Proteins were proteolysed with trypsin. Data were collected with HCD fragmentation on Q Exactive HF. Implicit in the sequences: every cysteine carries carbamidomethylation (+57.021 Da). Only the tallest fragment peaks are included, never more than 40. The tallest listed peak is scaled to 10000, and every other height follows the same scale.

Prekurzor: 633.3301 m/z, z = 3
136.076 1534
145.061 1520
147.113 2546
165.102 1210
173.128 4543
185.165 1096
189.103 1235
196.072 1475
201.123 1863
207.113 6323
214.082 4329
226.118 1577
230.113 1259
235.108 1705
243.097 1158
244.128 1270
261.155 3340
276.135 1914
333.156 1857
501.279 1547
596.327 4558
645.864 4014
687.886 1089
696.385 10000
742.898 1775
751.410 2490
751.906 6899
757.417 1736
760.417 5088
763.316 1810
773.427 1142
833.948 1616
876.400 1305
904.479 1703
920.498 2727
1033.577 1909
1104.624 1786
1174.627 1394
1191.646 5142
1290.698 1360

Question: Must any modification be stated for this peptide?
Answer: None to report.

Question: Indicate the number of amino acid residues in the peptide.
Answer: A total of 17 residues.

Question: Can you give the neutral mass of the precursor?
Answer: 1896.968 Da; that is (m/z − 1.00728) times 3.

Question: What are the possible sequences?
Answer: GSSFQTVSALFRENLNK
Probability correct: 0.99

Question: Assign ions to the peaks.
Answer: [(145.06, "b2"), (147.11, "y1"), (173.13, "internal TV-CO"), (201.12, "internal TV"), (207.11, "internal SF-CO"), (214.08, "b3-H2O"), (230.11, "internal QT"), (235.11, "internal SF"), (244.13, "y2-NH3"), (261.16, "y2"), (276.14, "internal FQ"), (596.33, "y10^2"), (645.86, "y11^2"), (696.39, "y12^2"), (751.41, "y13-H2O^2"), (751.91, "y13-NH3^2"), (760.42, "y13^2"), (773.43, "y6"), (833.95, "y14^2"), (920.50, "y7"), (1033.58, "y8"), (1104.62, "y9"), (1174.63, "y10-NH3"), (1191.65, "y10")]

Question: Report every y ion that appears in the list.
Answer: y1, y2, y6, y7, y8, y9, y10, y11, y12, y13 and y14.